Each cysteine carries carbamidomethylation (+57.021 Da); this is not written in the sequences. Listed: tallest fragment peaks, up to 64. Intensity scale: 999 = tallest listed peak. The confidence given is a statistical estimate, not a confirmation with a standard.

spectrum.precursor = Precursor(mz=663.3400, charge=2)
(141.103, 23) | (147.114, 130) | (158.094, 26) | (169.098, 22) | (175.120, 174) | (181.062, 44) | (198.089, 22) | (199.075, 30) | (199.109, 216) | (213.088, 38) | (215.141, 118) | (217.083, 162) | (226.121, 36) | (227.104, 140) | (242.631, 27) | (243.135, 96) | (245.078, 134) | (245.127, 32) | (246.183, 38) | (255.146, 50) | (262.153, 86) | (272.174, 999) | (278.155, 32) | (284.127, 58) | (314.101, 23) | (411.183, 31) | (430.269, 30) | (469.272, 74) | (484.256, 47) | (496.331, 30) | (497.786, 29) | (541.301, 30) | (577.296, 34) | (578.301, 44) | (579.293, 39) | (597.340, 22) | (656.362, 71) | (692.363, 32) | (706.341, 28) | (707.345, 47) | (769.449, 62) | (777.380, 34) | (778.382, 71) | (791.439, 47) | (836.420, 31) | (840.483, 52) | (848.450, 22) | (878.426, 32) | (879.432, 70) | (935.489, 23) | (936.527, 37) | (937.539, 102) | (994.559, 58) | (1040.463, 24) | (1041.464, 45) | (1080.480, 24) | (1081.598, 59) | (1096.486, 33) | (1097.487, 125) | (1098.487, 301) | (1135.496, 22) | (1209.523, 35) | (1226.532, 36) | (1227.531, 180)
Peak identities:
147.114: y1 +K
246.183: y2 +V
496.331: y4 +HL
656.362: y5 +C
769.449: y6 +L
840.483: y7 +A
937.539: y8 +P
469.272: y8++
994.559: y9 +G
497.786: y9++
1081.598: y10 +S
541.301: y10++
245.078: b2 +DE
1080.480: b10
314.101: b3-H2O
217.083: a2
226.121: internal GPA
411.183: internal LCH
692.363: internal PALCHL
Top candidate: DESGPALCHLVK - fairly high, 90%
Modified residues: only the fixed ones
Chemical formula: C56H92N16O19S
Calculated mass: 1324.6445 Da
Precursor error: +15.8 ppm
Share of listed intensity explained: 24%
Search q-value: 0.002
Taxon: Bombyx mori
Order not shown by the fragments: D1-E2, H9-L10

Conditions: Derived from Bombyx mori. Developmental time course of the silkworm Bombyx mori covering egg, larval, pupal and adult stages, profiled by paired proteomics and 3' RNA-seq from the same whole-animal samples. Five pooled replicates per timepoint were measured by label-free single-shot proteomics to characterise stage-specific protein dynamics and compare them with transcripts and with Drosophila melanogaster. Sample conditions: material: whole animal; time: egg, freshly laid (white); stage: egg. Protein cleavage by trypsin. Acquired on Orbitrap Exploris 480 with HCD.